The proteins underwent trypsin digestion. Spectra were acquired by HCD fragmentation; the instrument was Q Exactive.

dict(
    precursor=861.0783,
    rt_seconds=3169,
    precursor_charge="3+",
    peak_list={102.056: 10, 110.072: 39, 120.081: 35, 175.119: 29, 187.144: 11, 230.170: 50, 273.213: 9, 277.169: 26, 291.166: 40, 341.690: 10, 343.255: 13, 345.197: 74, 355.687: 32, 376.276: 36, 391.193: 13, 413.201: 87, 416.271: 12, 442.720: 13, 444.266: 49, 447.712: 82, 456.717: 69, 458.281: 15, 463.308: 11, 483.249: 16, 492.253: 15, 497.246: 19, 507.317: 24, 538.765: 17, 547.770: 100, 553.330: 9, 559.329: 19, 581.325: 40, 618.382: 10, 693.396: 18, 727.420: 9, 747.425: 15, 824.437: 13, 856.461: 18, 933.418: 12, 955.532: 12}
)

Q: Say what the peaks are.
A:
* 175.119 = y1+ +R
* 391.193 = y3+ +SE
* 933.418 = y7+
* 345.197 = b1+ +[+229.1629]-D
* 444.266 = b2+ +V
* 581.325 = b3+ +H
* 291.166 = b3++
* 355.687 = b4++ +E
* 413.201 = b5++ +D
* 456.717 = b6++ +S
* 447.712 = b6-H2O++
* 497.246 = b7-H2O++
* 547.770 = b8-H2O++
* 416.271 = a2+
* 553.330 = a3+
* 102.056 = imm E
* 110.072 = imm H
* 120.081 = imm F
* 230.170 = tag ion

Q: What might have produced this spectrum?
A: [+229.1629]-DVHEDSVTIFFENNWQSER [99%]

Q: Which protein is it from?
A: RNA-binding protein FXR2 (Fxr2, Q9WVR4), residues 32 to 50.

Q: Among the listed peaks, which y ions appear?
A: y1, y3 and y7.

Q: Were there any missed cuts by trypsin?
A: Zero.

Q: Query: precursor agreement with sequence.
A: Theoretical m/z 861.0767; mass error +1.8 ppm.